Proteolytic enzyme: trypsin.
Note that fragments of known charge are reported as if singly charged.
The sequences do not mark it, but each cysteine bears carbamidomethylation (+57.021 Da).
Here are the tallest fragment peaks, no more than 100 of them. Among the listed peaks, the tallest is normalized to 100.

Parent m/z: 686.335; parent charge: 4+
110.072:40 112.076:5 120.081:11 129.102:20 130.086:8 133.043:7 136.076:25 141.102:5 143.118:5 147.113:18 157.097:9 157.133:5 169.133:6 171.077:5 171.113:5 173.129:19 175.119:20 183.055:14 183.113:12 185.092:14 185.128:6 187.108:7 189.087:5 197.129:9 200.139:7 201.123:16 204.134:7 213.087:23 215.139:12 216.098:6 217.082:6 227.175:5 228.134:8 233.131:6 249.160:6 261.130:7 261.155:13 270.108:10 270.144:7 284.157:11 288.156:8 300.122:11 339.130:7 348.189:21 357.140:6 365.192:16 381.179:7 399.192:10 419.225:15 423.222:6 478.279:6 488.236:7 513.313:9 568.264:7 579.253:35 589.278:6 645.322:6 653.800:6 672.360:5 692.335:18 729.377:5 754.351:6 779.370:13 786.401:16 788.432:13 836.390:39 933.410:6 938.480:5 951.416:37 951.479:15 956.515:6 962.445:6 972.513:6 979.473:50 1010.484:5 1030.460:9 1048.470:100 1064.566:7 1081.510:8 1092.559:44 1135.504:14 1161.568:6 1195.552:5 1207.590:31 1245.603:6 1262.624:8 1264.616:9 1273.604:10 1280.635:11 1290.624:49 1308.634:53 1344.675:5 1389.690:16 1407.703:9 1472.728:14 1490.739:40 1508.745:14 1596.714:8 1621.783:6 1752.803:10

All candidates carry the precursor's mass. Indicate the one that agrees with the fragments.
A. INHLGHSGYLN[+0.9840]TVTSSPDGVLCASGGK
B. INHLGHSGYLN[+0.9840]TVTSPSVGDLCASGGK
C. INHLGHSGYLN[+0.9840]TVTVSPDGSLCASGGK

Answer: C, INHLGHSGYLN[+0.9840]TVTVSPDGSLCASGGK. Matched b and y fragment ions: 17 for A, 17 for B and 23 for C.

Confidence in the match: 98%
Fragment assignments:
- H immonium, 110.072
- y1-H2O, 129.102
- y1-NH3, 130.086
- C(cam) immonium, 133.043
- Y immonium, 136.076
- LG-CO internal, 143.118
- y1, 147.113
- SP-CO internal, 157.097
- LG internal, 171.113
- TV-CO internal, 173.129
- TV-H2O internal, 183.113
- SP internal, 185.092
- y2-NH3, 187.108
- N[+0.9840]T-CO internal, 189.087
- a2, 200.139
- TV internal, 201.123
- y2, 204.134
- PD internal, 213.087
- ASG internal, 216.098
- N[+0.9840]T internal, 217.082
- b2, 228.134
- y3, 261.155
- PDG internal, 270.108
- TVS-H2O internal, 270.144
- TVS internal, 288.156
- y4, 348.189
- SPDG internal, 357.140
- b3, 365.192
- y8-H2O++, 381.179
- y5, 419.225
- b4, 478.279
- y12++, 568.264
- y6, 579.253
- b6, 672.360
- y7, 692.335
- y8, 779.370
- y9, 836.390
- y10-H2O, 933.410
- y10, 951.416
- a9, 951.479
- b9-NH3, 962.445
- b9, 979.473
- y11-H2O, 1030.460
- y11, 1048.470
- a10, 1064.566
- b10, 1092.559
- y12, 1135.504
- b11, 1207.590
- a12, 1280.635
- b12-H2O, 1290.624
- b12, 1308.634
- b13-H2O, 1389.690
- b13, 1407.703
- b14-H2O, 1490.739
- b14, 1508.745